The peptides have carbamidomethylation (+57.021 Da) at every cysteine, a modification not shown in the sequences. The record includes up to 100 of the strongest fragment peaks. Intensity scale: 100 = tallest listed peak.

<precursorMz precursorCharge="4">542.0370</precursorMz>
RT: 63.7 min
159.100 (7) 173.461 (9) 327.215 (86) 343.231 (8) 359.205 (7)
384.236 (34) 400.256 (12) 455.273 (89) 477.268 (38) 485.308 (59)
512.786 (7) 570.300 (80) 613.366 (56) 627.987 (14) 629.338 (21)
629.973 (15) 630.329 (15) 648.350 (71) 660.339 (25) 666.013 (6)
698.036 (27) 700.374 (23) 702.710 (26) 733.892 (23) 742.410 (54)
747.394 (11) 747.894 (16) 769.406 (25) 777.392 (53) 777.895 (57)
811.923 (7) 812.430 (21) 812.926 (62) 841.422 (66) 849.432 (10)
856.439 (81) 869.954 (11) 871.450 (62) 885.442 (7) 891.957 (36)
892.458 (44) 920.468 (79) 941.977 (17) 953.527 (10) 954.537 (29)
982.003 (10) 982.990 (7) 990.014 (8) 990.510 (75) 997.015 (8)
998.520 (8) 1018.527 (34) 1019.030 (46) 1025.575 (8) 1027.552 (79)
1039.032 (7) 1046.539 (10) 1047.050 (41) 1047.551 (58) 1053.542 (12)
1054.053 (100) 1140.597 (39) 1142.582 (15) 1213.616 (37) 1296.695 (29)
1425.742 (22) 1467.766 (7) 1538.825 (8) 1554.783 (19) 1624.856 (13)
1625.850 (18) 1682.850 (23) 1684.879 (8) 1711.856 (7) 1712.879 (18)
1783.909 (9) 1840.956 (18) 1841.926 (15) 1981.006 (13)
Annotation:
- y3 +VPK, 343.231
- y4 +G, 400.256
- z3 +VPK, 327.215
- z4 +G, 384.236
- z5 +A, 455.273
- z7 +SS, 629.338
- z8 +A, 700.374
- z10 +RP, 953.527
- z10++, 477.268
- z11++ +A, 512.786
- z12++ +D, 570.300
- z13++ +R, 648.350
- z15++ +EE, 777.392
- z16++ +Q, 841.422
- z19++ +LPS, 990.014
- z19+++, 660.339
- z20++ +L, 1046.539
- z20+++, 698.036
- c5, 485.308
- c6 +Q, 613.366
- c7 +E, 742.410
- c8 +E, 871.450
- c9 +R, 1027.552
- c10 +D, 1142.582
- c11 +A, 1213.616
- c13++ +RP, 733.892
- c14++ +A, 769.406
- c15++ +S, 812.926
- c16 +S, 1711.856
- c16++, 856.439
- c17++ +A, 891.957
- c18++ +G, 920.468
- c20++ +VP, 1018.527
- z10+H, 954.537
- z11+H, 1025.575
- z12+H, 1140.597
- z13+H, 1296.695
- z14+H, 1425.742
- z15+H, 1554.783
- z16+H, 1682.850
- z15++ iso1, 777.895
- c17++ iso1, 892.458
- c20++ iso1, 1019.030
Peptide: GLLPSQEERDARPASSAGVPK (confidence 99%)
Modifications: none | Elemental formula: C91H153N29O32 | Theoretical neutral mass: 2164.1236 Da | Explained intensity: 72% | Cleavages seen: 16 of 20 | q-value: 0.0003 | Protein's organism: Mus musculus | Residues the ladder does not order: L3-S5, R12-P13, V19-P20

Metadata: organism=Mus musculus. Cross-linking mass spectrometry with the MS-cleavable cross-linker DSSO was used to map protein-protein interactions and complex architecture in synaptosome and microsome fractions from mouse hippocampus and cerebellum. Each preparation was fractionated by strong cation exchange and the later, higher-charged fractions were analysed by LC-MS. The sample: run type: fraction series; strain: C57BL/6; material: hippocampus; extract: synaptosome fraction; treatment: DSSO cross-linking; fraction: SCX fraction 17. Enzyme used for proteolysis: trypsin. These are ETD spectra acquired on LTQ Orbitrap Elite.